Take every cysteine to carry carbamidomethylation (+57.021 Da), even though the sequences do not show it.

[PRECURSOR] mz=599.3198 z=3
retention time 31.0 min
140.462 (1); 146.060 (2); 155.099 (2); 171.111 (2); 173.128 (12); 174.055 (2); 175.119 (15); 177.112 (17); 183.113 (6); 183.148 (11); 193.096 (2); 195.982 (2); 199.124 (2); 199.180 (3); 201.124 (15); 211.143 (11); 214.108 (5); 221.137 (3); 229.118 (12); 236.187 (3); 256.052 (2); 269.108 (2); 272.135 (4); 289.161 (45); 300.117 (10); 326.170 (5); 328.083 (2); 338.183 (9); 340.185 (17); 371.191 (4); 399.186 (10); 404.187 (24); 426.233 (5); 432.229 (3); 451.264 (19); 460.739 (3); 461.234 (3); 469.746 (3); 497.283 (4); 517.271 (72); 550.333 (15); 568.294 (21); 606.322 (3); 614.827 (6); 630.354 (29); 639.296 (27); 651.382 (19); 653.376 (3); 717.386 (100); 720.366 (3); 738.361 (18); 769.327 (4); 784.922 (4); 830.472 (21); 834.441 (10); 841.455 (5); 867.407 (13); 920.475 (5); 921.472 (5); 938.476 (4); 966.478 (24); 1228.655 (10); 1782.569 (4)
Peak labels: 175.12 y1, 183.15 internal PI-CO, 201.12 a2, 211.14 internal PI, 229.12 b2, 272.14 y2-NH3, 289.16 y2, 300.12 internal PSD, 326.17 b3, 340.19 internal PIQ[Deamidated], 399.19 internal PSDV, 404.19 y3, 517.27 y4, 568.29 b5, 606.32 y11-NH3^2, 614.83 y11^2, 630.35 y5, 639.30 internal PIQ[Deamidated]PSD, 717.39 y6, 830.47 y7, 867.41 b8, 938.48 a9, 966.48 b9, 1228.66 y11
Call: LDPIQ[Deamidated]PSDVLSLLDNR
Confidence: confident
Modifications: deamidation on Q5; Calculated mass: 1794.9363 Da; Backbone bonds with an ion: 11 of 15; From protein: Sulfhydryl oxidase 2 (QSOX2, Q6ZRP7); Residues: 191-206; Measured neutral mass: 1794.938 Da

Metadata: The sample originates from Homo sapiens. The sample: run type: fraction series; strain: Jurkat; material: cell lysate; extract: ubiquitinated peptides (COFRADIC enrichment); method: Q Exactive. Proteins were digested with trypsin. The technique used to fragment the peptides was HCD.